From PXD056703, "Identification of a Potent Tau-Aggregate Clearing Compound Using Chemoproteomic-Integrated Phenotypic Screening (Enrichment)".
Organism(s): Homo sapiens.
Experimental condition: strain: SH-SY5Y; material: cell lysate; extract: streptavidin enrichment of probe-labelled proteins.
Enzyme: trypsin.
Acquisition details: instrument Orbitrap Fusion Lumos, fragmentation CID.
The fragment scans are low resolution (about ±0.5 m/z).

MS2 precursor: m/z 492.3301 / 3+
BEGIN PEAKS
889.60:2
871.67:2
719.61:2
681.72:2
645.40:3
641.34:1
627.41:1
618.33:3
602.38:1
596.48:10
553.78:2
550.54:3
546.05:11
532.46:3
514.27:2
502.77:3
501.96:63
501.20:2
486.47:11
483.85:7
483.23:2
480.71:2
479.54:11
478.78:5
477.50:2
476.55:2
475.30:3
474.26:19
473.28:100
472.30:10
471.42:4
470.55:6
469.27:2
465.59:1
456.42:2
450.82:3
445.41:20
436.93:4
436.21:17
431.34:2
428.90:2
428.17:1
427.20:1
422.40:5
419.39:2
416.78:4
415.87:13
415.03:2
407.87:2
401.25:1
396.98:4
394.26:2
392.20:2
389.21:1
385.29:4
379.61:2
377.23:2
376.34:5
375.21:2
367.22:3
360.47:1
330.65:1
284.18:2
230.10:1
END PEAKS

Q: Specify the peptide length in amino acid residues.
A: Peptide length = 9 residues.

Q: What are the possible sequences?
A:
* LGLTFLK(tmt)PK(tmt) - high

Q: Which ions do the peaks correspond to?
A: y1 at 376.34, y2 at 473.28, y3++ at 415.87, y4++ at 472.30, y5++ at 546.05, y6++ at 596.48, y8++ at 681.72, b4 at 385.29, b5 at 532.46, b6 at 645.40, b7++ at 501.96, b8++ at 550.54, precursor-H2O+++ at 486.47, y1 M+1 at 377.23, y2 M+1 at 474.26

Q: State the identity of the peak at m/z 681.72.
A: The peak at m/z 681.72 belongs to y8++, i.e. the last 8 residues (GLTFLKPK), charge 2+.

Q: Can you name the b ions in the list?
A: b4, b5, b6, b7 and b8.

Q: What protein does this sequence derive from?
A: Tubulin-specific chaperone D (TBCD, Q9BTW9), residues 304 to 312.